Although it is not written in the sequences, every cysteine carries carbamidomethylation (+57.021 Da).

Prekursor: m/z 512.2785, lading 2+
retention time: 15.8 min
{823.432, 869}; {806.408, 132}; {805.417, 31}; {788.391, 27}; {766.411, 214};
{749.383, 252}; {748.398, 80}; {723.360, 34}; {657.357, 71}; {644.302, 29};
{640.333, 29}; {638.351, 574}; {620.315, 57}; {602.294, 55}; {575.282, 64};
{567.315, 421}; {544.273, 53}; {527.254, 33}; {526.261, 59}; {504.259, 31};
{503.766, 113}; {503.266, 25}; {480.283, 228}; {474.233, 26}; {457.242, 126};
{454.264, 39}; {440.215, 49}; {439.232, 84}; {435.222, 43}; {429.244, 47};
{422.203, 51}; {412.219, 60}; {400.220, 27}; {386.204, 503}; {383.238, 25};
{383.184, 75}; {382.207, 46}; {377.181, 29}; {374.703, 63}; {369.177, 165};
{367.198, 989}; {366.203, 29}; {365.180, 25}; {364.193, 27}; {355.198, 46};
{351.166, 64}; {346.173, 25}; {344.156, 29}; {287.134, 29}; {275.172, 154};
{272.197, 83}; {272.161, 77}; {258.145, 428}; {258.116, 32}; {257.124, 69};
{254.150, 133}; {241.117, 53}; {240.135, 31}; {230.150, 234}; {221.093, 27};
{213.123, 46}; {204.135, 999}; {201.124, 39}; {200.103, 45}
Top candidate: K(+72.02)GQASLYGK [likely, 75%]
Identified fragments: {"200.103": "int(QA)", "201.124": "int(SL)", "204.135": "y(2)", "221.093": "int(YG)", "230.150": "a(2)", "240.135": "b(2)-H2O", "241.117": "b(2)-NH3", "254.150": "int(ASL-H2O)", "257.124": "int(GQA)", "258.145": "b(2)", "272.161": "int(ASL)", "287.134": "int(QAS)", "344.156": "int(GQAS)", "367.198": "y(3)", "369.177": "b(3)-NH3", "374.703": "y(7)-H2O^2", "386.204": "b(3)", "400.220": "int(QASL)", "412.219": "y(8)^2", "429.244": "a(4)", "435.222": "int(ASLY)", "440.215": "b(4)-NH3", "457.242": "b(4)", "480.283": "y(4)", "503.766": "precursor-NH3^2", "526.261": "b(5)-H2O", "544.273": "b(5)", "567.315": "y(5)", "638.351": "y(6)", "640.333": "b(6)-NH3", "657.357": "b(6)", "748.398": "y(7)-H2O", "749.383": "y(7)-NH3", "766.411": "y(7)", "805.417": "y(8)-H2O", "806.408": "y(8)-NH3", "823.432": "y(8)"}

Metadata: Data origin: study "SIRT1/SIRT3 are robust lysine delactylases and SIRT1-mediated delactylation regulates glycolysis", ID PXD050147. The sample derives from Homo sapiens. The sample: strain: HepG2; material: cells; health: hepatoblastoma; genotype: SIRT1 knockout; extract: lysine lactylation peptide enrichment (pan anti-Kla). Digestion of the proteins employed trypsin. Acquired on Q Exactive HF with HCD.